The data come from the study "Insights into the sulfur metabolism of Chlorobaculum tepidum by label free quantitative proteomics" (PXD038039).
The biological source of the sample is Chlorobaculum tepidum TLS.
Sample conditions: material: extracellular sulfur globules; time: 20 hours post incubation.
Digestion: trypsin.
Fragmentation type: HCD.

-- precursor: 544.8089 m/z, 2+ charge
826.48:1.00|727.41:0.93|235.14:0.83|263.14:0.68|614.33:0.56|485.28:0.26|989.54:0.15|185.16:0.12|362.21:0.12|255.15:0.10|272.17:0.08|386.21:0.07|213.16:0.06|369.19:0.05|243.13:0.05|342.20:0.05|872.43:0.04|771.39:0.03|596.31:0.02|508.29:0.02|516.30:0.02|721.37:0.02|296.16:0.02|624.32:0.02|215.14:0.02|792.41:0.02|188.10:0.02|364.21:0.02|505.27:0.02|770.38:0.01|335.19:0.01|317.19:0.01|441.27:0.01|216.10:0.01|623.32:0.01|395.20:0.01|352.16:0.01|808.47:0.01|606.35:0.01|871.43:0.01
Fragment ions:
- int. VI-CO, 185.16
- int. VI, 213.16
- int. IE-CO, 215.14
- a2, 235.14
- int. IE, 243.13
- y2-NH3, 255.15
- b2, 263.14
- y2, 272.17
- int. VIE, 342.20
- b3, 362.21
- y6^2+, 364.21
- y3-NH3, 369.19
- y3, 386.21
- int. VIEV, 441.27
- y4, 485.28
- int. YVIE, 505.27
- y5-H2O, 596.31
- y5, 614.33
- y6, 727.41
- y7-H2O, 808.47
- y7, 826.48
- y8, 989.54
Candidate: VYVIEVNPR (confident, 99%)
Modifications: none
Precursor mass error: +0.6 ppm
Matched intensity: 94%
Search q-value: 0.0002
Protein match: Carbamoyl-phosphate synthase, large subunit (carB2, Q8KC34)
Organism: Chlorobaculum tepidum
Observed mass: 1087.603 Da
Order not fixed by the main ion series: P8-R9
Probable co-eluting peptide: NTTFDLGYR [z=2] - b2 216.10, y3 395.20, y4 508.29, y5 623.32, y6 770.38, y7 871.43